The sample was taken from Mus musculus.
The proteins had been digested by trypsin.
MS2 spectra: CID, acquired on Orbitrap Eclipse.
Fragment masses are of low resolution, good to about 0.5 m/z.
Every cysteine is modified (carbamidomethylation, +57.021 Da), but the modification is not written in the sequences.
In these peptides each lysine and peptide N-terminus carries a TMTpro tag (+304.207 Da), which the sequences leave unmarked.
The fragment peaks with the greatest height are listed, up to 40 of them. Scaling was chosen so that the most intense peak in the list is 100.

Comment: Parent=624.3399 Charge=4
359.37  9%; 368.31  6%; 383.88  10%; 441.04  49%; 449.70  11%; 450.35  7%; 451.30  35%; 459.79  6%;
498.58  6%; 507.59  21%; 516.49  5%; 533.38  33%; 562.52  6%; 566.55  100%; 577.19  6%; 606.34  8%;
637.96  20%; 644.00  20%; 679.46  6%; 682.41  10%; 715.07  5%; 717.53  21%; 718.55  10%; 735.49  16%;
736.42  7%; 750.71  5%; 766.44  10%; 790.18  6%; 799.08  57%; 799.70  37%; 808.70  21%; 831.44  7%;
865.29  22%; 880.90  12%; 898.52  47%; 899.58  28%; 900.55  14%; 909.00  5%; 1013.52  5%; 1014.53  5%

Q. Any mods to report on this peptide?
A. No.

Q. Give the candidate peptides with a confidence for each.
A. TDITYPAGFMDVISIDK
ID confidence: firm, 99%
Next best: none in contention

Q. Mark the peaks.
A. [(566.55, "y2+"), (799.08, "y12++"), (898.52, "b5+"), (451.30, "y1+"), (899.58, "b5+ M+1"), (865.29, "b13++"), (808.70, "b12++"), (717.53, "b4-H2O+"), (735.49, "b4+"), (880.90, "y13++"), (383.88, "y4++"), (766.44, "y4+"), (718.55, "b4-H2O+ M+1"), (606.34, "a3+"), (736.42, "b4+ M+1"), (679.46, "y3+"), (562.52, "b8++"), (1013.52, "b16-H2O++"), (715.07, "y10++")]

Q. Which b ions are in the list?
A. b4, b5, b8, b12 and b13.

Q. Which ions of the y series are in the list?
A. y1, y2, y3, y4, y10, y12 and y13.

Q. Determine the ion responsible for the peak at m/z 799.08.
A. That's y12++ at m/z 799.08, in other words the last 12 residues (PAGFMDVISIDK), charge 2+.